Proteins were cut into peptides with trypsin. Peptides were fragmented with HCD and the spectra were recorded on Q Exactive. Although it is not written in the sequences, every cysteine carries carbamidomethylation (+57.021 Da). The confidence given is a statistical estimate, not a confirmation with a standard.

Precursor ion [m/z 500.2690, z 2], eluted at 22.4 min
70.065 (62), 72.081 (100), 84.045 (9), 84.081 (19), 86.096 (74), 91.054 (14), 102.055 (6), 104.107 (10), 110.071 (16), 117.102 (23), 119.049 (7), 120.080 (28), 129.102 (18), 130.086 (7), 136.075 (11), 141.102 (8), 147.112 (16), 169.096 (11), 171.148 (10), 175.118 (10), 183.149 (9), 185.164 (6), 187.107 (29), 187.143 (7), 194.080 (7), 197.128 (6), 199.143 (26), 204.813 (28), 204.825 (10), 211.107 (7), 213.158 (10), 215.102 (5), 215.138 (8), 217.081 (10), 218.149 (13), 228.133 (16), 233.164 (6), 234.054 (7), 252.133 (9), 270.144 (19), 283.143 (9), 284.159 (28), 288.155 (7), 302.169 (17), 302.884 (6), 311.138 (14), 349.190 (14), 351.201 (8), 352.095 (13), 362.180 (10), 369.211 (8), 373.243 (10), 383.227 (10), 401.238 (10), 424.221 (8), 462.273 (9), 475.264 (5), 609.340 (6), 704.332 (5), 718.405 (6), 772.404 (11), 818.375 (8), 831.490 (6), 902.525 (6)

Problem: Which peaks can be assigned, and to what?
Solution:
ion	m/z
y1	147.112
y2	218.149
y3	349.190
y4	462.273
y5	609.340
y6	772.404
b2	228.133
y1-18	129.102
y1-17	130.086
b2-17	211.107
int. YFI	424.221
imm. V	72.081
imm. Q-17	84.045
imm. K-17	84.081
imm. L/I	86.096
imm. F	120.080
imm. Y	136.075

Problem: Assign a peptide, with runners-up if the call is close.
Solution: VQYFIMAK [99%]

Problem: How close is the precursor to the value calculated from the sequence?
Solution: The m/z should be 500.2702 in theory, so the error is -2.5 ppm.

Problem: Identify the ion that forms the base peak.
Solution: That peak, m/z 72.081, is imm. V: the immonium ion of valine.

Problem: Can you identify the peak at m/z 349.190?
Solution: m/z: 349.190 | Ion: y3 | Description: the last 3 residues (MAK), charge 1+

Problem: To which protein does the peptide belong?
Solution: Laforin (Epm2a, Q9WUA5), residues 291 to 298.